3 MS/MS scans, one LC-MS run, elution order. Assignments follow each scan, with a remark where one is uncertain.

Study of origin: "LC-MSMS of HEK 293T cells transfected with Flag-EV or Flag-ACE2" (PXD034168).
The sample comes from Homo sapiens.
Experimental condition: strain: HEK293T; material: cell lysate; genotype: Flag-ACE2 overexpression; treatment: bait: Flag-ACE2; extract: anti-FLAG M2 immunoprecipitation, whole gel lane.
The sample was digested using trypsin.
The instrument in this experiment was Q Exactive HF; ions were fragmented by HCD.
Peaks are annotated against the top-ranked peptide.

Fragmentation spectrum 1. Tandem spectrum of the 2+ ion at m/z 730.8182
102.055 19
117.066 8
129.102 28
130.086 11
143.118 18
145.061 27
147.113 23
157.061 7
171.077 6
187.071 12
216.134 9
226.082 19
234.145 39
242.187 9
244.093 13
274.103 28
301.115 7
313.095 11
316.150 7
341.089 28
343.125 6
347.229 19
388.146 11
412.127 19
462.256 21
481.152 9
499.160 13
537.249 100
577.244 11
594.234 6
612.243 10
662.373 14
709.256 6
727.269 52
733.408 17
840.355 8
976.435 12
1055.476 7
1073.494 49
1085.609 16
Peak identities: 147.113 y_1 +K | 234.145 y_2 +S | 347.229 y_3 +I | 462.256 y_4 +D | 662.373 y_6 +SI | 733.408 y_7 +A | 976.435 y_8 +Y(+79.97) | 1073.494 y_9 +P | 537.249 y_9++ | 145.061 b_2 +SG | 274.103 b_3 +E | 388.146 b_4 +N | 129.102 y_1-H2O | 130.086 y_1-NH3 | 216.134 y_2-H2O | 1055.476 y_9-H2O | 117.066 a_2 | 187.071 internal GE | 226.082 internal EN-H2O | 244.093 internal EN | 301.115 internal GEN | 313.095 internal PY(+79.97)-CO | 316.150 internal SID | 341.089 internal PY(+79.97) | 412.127 internal PY(+79.97)A | 499.160 internal PY(+79.97)AS | 612.243 internal PY(+79.97)ASI | 727.269 internal PY(+79.97)ASID | 102.055 imm. E
Best candidate: SGENPY(+79.97)ASIDISK [confident]

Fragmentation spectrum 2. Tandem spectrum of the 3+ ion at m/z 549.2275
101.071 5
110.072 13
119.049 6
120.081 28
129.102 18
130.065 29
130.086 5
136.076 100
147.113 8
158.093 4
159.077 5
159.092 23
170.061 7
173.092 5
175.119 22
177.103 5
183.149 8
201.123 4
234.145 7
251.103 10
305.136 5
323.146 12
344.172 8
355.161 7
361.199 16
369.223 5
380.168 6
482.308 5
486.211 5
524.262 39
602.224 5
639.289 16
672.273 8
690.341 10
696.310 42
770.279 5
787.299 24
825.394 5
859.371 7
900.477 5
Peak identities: 175.119 y_1 +R | 361.199 y_2 +W | 524.262 y_3 +Y | 639.289 y_4 +D | 696.310 y_5 +G | 859.371 y_6 +Y | 323.146 b_3 +ANH | 486.211 b_4 +Y | 672.273 b_5 +E(+57.02) | 787.299 b_6 +D | 344.172 y_2-NH3 | 305.136 b_3-H2O | 770.279 b_6-NH3 | 158.093 a_2 | 602.224 internal HYE(+57.02)D | 110.072 imm. H | 136.076 imm. Y | 159.092 imm. W
Best candidate: ANHYE(+57.02)DYGDYWR [possible] or (+57.02)-ANHYEDYGDYWR [unlikely]

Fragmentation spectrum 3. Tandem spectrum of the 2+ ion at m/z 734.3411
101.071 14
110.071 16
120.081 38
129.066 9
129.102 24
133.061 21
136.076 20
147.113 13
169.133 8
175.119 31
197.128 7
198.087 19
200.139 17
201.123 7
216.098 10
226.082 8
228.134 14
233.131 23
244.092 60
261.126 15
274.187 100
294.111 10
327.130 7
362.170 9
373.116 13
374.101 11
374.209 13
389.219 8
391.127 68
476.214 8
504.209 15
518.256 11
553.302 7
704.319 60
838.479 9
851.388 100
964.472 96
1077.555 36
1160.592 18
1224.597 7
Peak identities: 175.119 y_1 +R | 274.187 y_2 +V | 518.256 y_4 +ED | 704.319 y_6 +GE | 851.388 y_7 +F | 964.472 y_8 +L | 1077.555 y_9 +I | 1224.597 y_10 +M(+15.99) | 244.092 b_2 +N(+0.98)Q | 391.127 b_3 +M(+15.99) | 504.209 b_4 +I | 1160.592 y_10-CH4SO | 226.082 b_2-H2O | 327.130 b_3-CH4SO | 373.116 b_3-H2O | 374.101 b_3-NH3 | 216.098 a_2 | 476.214 a_4 | 233.131 internal M(+15.99)I-CO | 261.126 internal M(+15.99)I | 374.209 internal M(+15.99)IL | 101.071 imm. Q | 120.081 imm. F
Best candidate: N(+0.98)QM(+15.99)ILFGEEDVR [probable] or NQ(+0.98)M(+15.99)ILFGEEDVR [unlikely]